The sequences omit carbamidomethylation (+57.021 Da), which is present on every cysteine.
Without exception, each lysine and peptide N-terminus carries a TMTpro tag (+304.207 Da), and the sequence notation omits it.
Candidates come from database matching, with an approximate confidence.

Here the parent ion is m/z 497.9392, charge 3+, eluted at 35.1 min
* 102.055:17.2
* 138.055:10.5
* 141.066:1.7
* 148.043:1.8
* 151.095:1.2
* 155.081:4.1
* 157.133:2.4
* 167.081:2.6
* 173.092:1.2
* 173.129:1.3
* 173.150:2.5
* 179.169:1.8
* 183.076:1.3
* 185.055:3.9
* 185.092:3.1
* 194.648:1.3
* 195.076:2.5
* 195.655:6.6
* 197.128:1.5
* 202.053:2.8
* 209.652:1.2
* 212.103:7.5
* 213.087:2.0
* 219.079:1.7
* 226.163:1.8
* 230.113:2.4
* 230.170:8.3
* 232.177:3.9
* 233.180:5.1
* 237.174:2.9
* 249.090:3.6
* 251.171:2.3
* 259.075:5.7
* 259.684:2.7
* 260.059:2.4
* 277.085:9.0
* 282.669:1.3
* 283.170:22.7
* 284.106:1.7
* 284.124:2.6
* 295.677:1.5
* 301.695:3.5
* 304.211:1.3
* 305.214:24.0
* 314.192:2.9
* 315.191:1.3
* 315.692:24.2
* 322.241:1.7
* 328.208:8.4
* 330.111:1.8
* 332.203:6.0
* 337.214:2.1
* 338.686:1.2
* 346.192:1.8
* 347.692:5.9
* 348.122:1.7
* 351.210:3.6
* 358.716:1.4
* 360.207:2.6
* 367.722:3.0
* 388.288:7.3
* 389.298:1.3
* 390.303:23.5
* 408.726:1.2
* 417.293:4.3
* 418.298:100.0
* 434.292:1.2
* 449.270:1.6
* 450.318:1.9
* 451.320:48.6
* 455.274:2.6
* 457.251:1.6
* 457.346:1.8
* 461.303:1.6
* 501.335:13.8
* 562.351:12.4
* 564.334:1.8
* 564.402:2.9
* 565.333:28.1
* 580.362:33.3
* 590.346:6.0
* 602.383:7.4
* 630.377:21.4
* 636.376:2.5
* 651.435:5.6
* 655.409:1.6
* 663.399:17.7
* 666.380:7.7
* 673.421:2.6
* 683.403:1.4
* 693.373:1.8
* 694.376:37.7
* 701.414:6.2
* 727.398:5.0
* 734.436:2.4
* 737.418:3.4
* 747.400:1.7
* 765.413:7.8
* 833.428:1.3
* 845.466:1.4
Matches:
- IM(ox)EAM(ox)EK (secure)
Molecular formula: C51[13C]14H112N10[15N]4O20S2; Theoretical neutral mass: 1490.7970 Da; Error: -0.8 ppm; Bonds covered: 6 of 6; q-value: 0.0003; Protein match: Peptidyl-prolyl cis-trans isomerase NIMA-interacting 4 (PIN4, Q9Y237); Species: Homo sapiens; Measured neutral mass: 1490.796 Da; Residues whose order the peaks leave open: none
What each peak is:
imm E: 102.06
internal AM(ox): 219.08
y1²⁺: 226.16
internal M(ox)E-CO: 249.09
internal M(ox)E-H2O: 259.08
internal M(ox)E: 277.09
intact tag: 305.21
internal M(ox)EA-H2O: 330.11
internal M(ox)EA: 348.12
a1: 390.30
b1: 418.30
y1-NH3: 434.29
y1: 451.32
b2-CH4SO: 501.34
y2-H2O: 562.35
b2: 565.33
y2: 580.36
b3-CH4SO: 630.38
y3-CH4SO: 663.40
a3: 666.38
b3: 694.38
b4-CH4SO: 701.41
y3: 727.40
y4-CH4SO: 734.44
a4: 737.42
b4-H2O: 747.40
b4: 765.41

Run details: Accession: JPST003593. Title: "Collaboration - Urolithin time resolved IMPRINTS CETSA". The origin of the sample is Homo sapiens. Conditions of this sample: strain: HEK293; material: cells; fraction: 8. Protein digestion was performed with trypsin. Mass spectrometer: Q Exactive. Fragmentation method: HCD.